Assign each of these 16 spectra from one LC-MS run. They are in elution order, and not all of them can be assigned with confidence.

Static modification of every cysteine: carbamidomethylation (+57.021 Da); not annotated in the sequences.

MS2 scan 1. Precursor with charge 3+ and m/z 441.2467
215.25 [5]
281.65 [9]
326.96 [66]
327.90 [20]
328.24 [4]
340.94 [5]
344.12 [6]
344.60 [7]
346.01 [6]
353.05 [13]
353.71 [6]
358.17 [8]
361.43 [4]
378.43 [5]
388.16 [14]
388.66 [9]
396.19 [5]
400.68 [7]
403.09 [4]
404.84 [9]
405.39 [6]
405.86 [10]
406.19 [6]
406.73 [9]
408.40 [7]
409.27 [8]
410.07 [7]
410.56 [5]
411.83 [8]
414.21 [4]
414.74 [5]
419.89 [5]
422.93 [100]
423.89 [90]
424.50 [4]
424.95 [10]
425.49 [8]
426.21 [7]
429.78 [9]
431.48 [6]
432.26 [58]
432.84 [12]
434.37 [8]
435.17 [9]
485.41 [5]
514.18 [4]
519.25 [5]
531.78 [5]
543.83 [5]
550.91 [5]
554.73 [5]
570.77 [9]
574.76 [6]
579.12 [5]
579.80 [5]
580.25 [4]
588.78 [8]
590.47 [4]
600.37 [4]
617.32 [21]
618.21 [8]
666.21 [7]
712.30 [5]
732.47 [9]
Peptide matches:
#1 RKSFADNATALK (prob. 0.99)
Formula: C57H96N18O18; Residues whose order the peaks leave open: R1-A5, N7-A8, T9-K12
What each peak is: 432.26 y4, 617.32 y6, 353.05 b6++, 732.47 y7, 618.21 y6 isotope, 590.47 b5

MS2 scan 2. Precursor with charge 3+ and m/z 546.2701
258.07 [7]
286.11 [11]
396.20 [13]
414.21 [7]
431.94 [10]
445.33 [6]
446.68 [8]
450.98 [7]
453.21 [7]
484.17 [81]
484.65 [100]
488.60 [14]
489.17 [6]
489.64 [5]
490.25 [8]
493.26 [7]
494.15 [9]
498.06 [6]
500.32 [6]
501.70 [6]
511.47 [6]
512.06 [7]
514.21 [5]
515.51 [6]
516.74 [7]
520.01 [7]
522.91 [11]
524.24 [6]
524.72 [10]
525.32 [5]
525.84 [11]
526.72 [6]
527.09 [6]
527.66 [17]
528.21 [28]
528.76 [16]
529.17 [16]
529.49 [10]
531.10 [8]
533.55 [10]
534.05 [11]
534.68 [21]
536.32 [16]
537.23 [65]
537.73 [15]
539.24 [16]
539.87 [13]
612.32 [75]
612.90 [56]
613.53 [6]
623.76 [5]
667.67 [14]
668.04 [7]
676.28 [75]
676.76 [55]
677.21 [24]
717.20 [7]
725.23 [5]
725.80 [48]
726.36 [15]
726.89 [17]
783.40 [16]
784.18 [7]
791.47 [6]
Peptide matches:
#1 ADVQEDSTGGVQKFR (prob. 0.99)
Formula: C68H109N21O26; Residues whose order the peaks leave open: E5-D6, S7-T8, G9-R15
What each peak is: 484.65 y13+++, 676.28 y12++, 612.32 y11++, 725.80 y13++, 783.40 y14++, 396.20 y7++ or b4-H2O, 286.11 b3, 522.91 y14+++, 490.25 y9++, 258.07 a3, 414.21 b4, 791.47 y7

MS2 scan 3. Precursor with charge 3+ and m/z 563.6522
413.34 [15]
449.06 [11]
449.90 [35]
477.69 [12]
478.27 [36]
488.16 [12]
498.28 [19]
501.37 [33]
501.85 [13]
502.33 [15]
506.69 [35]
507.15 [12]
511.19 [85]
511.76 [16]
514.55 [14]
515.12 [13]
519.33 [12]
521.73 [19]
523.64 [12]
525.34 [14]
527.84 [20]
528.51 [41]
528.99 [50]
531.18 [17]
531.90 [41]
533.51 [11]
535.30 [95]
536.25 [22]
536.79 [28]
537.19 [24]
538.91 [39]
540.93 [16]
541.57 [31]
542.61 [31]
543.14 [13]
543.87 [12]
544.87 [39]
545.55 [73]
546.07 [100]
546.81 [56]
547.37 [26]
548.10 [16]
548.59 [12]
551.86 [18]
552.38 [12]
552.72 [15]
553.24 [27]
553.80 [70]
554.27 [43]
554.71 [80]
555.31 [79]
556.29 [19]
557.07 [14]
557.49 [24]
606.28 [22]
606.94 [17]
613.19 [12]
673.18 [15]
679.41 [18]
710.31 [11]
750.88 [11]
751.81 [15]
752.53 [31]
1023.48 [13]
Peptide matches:
#1 AVVVAKETVGSLGGM[+15.9949]VR (prob. 0.90)
Formula: C72H129N21O23S; Residues whose order the peaks leave open: A1-V3, V4-G10, S11-L12, G14-R17
What each peak is: 535.30 y5, 478.27 y4, 606.28 b13++, 536.25 y5 isotope, 679.41 b7-H2O, 477.69 b10++, 710.31 y14++

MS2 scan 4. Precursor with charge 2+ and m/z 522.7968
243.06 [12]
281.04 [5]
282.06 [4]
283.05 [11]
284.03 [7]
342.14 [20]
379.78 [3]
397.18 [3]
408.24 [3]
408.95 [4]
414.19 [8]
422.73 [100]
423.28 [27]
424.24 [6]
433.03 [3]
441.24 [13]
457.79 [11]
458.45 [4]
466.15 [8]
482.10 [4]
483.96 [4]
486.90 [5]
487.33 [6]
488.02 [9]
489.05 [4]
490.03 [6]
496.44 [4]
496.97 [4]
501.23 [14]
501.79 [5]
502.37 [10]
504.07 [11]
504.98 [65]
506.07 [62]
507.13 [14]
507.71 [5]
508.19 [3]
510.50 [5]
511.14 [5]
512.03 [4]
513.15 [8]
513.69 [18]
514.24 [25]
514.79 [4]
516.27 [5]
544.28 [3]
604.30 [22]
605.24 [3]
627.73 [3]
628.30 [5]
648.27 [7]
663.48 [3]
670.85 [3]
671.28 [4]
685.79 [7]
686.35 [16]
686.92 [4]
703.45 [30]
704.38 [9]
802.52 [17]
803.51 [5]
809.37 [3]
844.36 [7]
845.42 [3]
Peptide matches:
#1 NGAVVPVNKF (prob. 0.99)
Formula: C48H77N13O13; Residues whose order the peaks leave open: N1-A3, P6-V7, N8-F10
What each peak is: 703.45 y6, 423.28 b5-H2O, 604.30 y5, 342.14 b4, 513.69 prec-H2O++, 802.52 y7, 686.35 y6-NH3, 441.24 b5, 243.06 b3, 704.38 y6 isotope, 803.51 y7 isotope, 605.24 y5 isotope, 408.24 y3

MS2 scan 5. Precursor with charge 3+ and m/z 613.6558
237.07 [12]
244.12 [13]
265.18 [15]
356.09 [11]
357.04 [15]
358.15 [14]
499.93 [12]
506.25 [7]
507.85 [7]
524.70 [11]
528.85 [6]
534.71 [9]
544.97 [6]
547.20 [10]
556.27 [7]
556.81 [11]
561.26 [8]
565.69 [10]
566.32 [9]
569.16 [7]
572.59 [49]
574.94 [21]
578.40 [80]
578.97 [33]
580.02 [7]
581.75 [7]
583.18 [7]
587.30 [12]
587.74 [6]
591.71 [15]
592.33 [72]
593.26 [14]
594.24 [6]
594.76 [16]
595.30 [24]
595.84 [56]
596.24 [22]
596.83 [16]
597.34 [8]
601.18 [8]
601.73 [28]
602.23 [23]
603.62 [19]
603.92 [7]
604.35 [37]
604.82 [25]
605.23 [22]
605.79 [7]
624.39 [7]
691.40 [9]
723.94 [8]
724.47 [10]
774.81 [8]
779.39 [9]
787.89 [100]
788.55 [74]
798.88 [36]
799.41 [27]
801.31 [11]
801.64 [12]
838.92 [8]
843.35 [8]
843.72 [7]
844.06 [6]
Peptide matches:
#1 YTGAIDAVKQTVASEGTK (prob. 0.90)
Formula: C79H131N21O29; Residues whose order the peaks leave open: Y1-T2, G3-A4, D6-T11, A13-K18
What each peak is: 787.89 y16++, 592.33 y6, 265.18 b2, 593.26 y6 isotope, 237.07 a2, 524.70 y10++ or b10++, 691.40 y7, 723.94 y14++, 624.39 b12++, 506.25 b5

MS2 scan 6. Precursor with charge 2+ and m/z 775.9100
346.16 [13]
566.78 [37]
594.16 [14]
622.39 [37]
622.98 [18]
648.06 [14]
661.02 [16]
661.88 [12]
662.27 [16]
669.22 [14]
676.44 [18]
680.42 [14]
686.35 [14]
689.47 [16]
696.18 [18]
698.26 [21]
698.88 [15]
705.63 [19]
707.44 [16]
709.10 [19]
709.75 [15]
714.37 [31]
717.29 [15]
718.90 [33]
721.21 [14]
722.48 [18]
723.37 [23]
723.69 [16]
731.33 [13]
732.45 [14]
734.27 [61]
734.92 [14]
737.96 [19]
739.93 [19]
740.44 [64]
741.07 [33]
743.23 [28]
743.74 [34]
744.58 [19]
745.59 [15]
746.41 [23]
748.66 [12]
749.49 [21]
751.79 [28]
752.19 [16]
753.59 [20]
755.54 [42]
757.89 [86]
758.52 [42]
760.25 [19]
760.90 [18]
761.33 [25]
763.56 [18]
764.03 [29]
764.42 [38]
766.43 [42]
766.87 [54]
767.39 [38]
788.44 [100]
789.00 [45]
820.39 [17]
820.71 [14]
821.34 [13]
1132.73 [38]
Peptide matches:
#1 SSDEPSKLIFTAAGK (prob. 0.90)
Formula: C68H111N17O24; Residues whose order the peaks leave open: S2-E4, P5-K7, F10-T11, A12-K15
What each peak is: 766.87 prec-H2O++, 1132.73 y11, 566.78 y11++, 820.39 y8, 707.44 y7, 594.16 y6, 732.45 y14++, 346.16 y4, 731.33 b7

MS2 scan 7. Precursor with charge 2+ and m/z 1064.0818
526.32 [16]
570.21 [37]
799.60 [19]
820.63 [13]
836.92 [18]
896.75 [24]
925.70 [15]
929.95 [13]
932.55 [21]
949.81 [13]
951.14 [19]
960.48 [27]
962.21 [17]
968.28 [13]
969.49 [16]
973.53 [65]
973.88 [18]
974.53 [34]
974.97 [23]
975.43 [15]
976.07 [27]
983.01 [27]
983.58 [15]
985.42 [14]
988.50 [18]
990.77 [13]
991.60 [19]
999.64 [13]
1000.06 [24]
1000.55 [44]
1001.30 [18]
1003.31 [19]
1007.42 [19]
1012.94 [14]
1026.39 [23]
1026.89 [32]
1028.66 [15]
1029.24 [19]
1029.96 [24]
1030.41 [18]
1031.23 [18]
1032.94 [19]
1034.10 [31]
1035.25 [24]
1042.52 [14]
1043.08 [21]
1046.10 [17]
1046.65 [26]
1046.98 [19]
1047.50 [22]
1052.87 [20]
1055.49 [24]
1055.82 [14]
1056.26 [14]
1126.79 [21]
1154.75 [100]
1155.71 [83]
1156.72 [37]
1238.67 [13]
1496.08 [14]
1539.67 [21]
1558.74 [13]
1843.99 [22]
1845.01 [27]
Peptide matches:
#1 RALNDTIITGVPTTINYHK (prob. 0.90)
Formula: C94H155N27O29; Residues whose order the peaks leave open: R1-N4, T6-V11, P12-Y17, H18-K19
What each peak is: 1154.75 b11, 1155.71 b11 isotope, 973.53 y8, 570.21 b5, 1845.01 b17 isotope, 1843.99 b17, 836.92 y15++

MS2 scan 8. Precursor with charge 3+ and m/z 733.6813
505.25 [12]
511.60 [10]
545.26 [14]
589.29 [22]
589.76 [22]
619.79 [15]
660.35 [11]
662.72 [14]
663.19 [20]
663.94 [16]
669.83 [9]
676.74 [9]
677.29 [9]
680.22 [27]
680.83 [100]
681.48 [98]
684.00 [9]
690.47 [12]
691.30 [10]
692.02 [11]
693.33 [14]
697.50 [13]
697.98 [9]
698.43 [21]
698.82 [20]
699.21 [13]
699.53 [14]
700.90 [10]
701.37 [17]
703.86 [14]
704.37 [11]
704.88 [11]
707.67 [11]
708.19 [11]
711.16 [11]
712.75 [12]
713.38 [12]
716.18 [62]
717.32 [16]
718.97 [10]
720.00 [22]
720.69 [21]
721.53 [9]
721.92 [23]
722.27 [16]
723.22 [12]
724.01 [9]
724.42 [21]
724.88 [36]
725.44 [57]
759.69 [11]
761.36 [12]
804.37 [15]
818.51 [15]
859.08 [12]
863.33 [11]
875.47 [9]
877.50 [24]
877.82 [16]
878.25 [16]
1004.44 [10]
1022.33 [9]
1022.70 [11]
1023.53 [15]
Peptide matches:
#1 VRSPYLSDCVFGGTDAANNR (prob. 0.90)
Formula: C92H143N29O32S; Residues whose order the peaks leave open: V1-L6, D8-V10, A16-R20
What each peak is: 716.18 b6, 589.29 b10++, 720.00 b13++, 698.82 y13++, 717.32 b6 isotope, 818.51 y8, 545.26 y5, 761.36 y7, 660.35 y6, 875.47 y9, 1022.33 y10

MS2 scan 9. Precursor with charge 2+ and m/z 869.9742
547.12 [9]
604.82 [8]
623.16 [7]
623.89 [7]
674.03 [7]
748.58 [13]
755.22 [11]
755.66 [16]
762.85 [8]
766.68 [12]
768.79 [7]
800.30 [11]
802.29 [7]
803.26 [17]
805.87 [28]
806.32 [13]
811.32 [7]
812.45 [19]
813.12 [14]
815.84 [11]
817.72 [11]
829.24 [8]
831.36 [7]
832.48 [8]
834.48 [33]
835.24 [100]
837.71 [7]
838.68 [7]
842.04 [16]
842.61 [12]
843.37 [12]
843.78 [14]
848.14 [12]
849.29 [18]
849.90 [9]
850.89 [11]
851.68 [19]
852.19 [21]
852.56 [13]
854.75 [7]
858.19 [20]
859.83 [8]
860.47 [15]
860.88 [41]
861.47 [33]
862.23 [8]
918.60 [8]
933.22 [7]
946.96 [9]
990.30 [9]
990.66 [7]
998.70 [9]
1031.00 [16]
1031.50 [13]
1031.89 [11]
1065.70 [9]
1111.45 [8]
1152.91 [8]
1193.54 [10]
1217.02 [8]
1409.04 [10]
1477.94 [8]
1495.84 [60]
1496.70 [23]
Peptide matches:
#1 KSDNTKFYEILGVPK (prob. 0.99)
Formula: C80H127N19O24; Residues whose order the peaks leave open: S2-T5, E9-V13, P14-K15
What each peak is: 1495.84 b13, 860.88 prec-H2O++, 805.87 y14++, 1496.70 b13 isotope, 803.26 b7-H2O, 755.66 y7, 748.58 b13++, 1193.54 y10, 1065.70 y9, 918.60 y8

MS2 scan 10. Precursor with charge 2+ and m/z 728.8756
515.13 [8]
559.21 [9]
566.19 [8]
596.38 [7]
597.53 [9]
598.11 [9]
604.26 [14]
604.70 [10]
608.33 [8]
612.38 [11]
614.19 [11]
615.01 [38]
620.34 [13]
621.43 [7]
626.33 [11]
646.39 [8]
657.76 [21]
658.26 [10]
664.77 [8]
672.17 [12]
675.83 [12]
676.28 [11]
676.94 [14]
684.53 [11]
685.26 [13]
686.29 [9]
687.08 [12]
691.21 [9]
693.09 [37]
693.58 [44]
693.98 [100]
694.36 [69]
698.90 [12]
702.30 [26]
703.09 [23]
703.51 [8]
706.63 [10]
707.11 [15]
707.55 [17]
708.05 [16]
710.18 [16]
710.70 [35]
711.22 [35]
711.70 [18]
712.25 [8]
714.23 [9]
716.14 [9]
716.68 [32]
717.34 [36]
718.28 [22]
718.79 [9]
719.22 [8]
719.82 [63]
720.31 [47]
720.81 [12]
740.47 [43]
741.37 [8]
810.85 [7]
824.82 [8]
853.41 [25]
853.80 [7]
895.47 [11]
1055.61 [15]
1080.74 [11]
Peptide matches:
#1 TDLVGEFVGHTGPK (prob. 0.50)
#2 something else (prob. 0.50)
What each peak is: 719.82 prec-H2O++, 1055.61 b10, 515.13 y10++, 596.38 y6

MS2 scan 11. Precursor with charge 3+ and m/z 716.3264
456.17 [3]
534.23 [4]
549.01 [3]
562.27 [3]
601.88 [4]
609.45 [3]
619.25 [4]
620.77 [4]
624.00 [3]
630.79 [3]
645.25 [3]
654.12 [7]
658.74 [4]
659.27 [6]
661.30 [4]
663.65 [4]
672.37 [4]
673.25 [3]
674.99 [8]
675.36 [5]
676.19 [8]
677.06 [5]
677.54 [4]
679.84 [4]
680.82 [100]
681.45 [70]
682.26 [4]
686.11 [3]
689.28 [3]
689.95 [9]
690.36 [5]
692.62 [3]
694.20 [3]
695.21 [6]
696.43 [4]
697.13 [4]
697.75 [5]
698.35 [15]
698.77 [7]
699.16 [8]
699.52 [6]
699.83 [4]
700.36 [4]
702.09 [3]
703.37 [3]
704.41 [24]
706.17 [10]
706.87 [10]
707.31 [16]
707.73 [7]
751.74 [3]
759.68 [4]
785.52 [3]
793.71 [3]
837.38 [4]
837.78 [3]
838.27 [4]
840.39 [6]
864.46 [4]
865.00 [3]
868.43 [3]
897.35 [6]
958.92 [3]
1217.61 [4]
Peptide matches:
#1 SPASLPDATPFTDGGGGGGGDTGR (prob. 0.90)
Formula: C88H135N27O36; Residues whose order the peaks leave open: S1-L5, P6-T9, P10-G16, G19-R24
What each peak is: 676.19 y8, 840.39 b9, 677.06 y8 isotope, 619.25 y7, 456.17 b5, 562.27 y6

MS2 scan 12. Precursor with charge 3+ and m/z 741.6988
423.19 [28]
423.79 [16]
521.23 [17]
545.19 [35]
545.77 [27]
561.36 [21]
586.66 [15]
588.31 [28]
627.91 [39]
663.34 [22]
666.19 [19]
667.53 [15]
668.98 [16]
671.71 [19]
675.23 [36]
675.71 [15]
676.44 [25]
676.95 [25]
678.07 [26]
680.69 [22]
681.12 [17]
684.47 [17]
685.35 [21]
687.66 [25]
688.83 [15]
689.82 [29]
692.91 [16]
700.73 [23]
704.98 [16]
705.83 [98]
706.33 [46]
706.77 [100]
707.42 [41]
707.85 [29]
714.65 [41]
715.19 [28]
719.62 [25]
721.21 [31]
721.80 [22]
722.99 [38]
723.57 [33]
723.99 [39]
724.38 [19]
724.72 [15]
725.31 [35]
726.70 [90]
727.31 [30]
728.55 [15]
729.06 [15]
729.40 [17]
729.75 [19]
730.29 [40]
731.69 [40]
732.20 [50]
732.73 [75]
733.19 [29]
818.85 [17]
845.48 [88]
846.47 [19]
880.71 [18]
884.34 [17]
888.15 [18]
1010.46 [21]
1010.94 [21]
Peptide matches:
#1 AQVAAFSGQSSQSEPNLGFAAR (prob. 0.60)
#2 something else (prob. 0.40)
What each peak is: 845.48 y8, 732.20 b8, 675.23 b7, 689.82 b14++, 588.31 b6, 423.19 b5-H2O or y8++, 846.47 y8 isotope, 880.71 b18++, 521.23 y5

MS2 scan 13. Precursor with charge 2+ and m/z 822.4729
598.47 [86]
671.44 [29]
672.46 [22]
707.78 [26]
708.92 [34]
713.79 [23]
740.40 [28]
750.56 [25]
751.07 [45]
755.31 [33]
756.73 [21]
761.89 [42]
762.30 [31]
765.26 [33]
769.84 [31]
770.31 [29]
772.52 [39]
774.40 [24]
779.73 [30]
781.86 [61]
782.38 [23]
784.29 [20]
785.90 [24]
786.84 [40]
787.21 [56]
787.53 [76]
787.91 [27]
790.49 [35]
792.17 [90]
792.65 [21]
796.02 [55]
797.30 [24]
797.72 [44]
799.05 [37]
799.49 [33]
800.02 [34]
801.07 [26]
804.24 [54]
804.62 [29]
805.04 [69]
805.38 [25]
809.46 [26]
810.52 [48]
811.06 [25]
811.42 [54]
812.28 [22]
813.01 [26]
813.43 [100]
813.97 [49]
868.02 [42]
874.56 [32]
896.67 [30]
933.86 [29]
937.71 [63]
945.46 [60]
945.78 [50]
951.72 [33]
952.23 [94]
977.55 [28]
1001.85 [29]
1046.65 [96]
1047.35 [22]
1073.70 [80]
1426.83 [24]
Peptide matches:
#1 ALTEGVKAFEPGLLAK (prob. 0.90)
Formula: C76H126N18O22; Residues whose order the peaks leave open: L2-V6, F9-E10, P11-L14, A15-K16
What each peak is: 813.43 prec-H2O++, 1046.65 b10, 598.47 y6, 1073.70 y10, 945.46 y9, 787.21 y15++, 874.56 y8, 671.44 a7, 1426.83 b14

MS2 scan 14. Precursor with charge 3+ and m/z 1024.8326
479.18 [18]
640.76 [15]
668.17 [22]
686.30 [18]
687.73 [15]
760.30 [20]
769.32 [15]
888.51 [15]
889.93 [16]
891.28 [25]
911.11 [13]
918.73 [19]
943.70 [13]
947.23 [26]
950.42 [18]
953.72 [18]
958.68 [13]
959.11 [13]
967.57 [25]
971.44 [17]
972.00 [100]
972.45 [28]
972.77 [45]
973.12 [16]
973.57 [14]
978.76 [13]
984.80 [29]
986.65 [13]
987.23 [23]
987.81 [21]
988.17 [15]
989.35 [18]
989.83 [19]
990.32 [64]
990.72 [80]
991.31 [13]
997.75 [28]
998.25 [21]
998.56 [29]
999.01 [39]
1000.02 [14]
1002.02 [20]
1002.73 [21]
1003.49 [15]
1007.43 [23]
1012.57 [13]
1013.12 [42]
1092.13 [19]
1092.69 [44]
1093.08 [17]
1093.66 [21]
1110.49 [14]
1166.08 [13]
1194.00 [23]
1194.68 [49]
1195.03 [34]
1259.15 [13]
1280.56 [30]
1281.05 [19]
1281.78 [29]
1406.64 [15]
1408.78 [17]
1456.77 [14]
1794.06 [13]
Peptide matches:
#1 QEVSNQPAGQQQQLQQPDQNAYLNAFK (prob. 0.90)
Formula: C131H202N40O46; Residues whose order the peaks leave open: Q1-Q6, P7-A8, G9-Q11, Q13-Q15, P17-L23, N24-K27
What each peak is: 1280.56 y11, 1194.00 y21++, 686.30 b6, 953.72 y16++, 479.18 y4, 1408.78 y12, 889.93 y15++, 769.32 y13++ or b14++, 1110.49 y19++

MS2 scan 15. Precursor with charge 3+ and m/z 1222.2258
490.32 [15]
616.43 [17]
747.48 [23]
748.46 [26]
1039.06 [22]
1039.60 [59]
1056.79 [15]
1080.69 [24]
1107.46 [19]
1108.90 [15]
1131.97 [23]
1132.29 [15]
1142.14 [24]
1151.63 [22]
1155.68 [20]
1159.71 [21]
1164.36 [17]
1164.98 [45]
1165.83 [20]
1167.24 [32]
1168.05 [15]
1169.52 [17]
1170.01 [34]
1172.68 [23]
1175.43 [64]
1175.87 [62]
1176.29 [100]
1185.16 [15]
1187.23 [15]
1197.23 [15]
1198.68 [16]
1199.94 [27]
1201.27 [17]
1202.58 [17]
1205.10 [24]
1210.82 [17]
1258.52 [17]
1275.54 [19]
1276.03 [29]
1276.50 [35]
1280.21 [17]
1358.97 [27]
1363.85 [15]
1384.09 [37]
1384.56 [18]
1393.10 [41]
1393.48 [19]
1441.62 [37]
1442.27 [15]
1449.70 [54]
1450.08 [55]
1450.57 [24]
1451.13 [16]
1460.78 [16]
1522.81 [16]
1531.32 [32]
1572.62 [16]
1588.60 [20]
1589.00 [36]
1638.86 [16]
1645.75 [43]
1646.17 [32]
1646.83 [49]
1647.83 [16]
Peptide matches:
#1 SSSIDNYNSFSISSVSENREETPNGTDPFLKEN (prob. 0.90)
Formula: C154H234N42O62; Residues whose order the peaks leave open: S3-I4, N8-F10, S14-V15, S16-E21, P23-D27, P28-N33
What each peak is: 1175.43 y21++, 1450.08 y26++, 1645.75 y29++, 1393.10 y25++ or b26-H2O++, 1531.32 y27++, 1167.24 b21++, 1276.03 y23++, 1131.97 y20++, 747.48 y6, 1039.06 y18++, 1588.60 b15 or y28++, 1384.56 b13-H2O, 1202.58 b11, 616.43 y11++, 1164.36 y31+++, 1572.62 b29-H2O++ or y14-H2O, 490.32 b5

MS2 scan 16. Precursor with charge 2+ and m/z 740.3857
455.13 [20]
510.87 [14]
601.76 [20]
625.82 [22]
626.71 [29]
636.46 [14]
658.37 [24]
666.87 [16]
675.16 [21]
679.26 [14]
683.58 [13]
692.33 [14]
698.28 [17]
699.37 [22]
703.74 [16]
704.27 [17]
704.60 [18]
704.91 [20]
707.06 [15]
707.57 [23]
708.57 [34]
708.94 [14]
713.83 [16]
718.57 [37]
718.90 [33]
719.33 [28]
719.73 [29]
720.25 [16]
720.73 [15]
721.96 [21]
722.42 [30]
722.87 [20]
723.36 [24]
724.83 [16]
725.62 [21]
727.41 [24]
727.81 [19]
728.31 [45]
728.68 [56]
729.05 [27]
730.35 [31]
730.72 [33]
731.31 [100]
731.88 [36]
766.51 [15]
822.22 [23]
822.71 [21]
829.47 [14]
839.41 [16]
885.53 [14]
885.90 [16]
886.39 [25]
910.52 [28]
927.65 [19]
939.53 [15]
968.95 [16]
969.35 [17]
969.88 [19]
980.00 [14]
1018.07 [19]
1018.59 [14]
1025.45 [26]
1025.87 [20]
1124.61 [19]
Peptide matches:
#1 GGKLVDAFSELMGR (prob. 0.90)
Formula: C64H106N18O20S; Residues whose order the peaks leave open: K3-L4, S9-R14
What each peak is: 731.31 prec-H2O++, 910.52 y8, 1025.45 y9, 455.13 b5, 1124.61 y10, 839.41 y7, 692.33 y6, 683.58 y12++

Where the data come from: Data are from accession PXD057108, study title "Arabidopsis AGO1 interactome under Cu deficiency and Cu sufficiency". The sample comes from Arabidopsis thaliana. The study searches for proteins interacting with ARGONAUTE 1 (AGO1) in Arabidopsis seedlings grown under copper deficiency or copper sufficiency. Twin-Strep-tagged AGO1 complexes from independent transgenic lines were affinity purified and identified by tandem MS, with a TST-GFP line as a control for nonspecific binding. Recorded for this sample: strain: Col-0; material: seedlings; time: 12 days growth; extract: Strep-Tactin affinity purification of TST-AGO1 complexes. Digestion protease: trypsin. Instrument: Orbitrap Fusion (fragmentation by CID). Fragment tolerance: 0.5 m/z.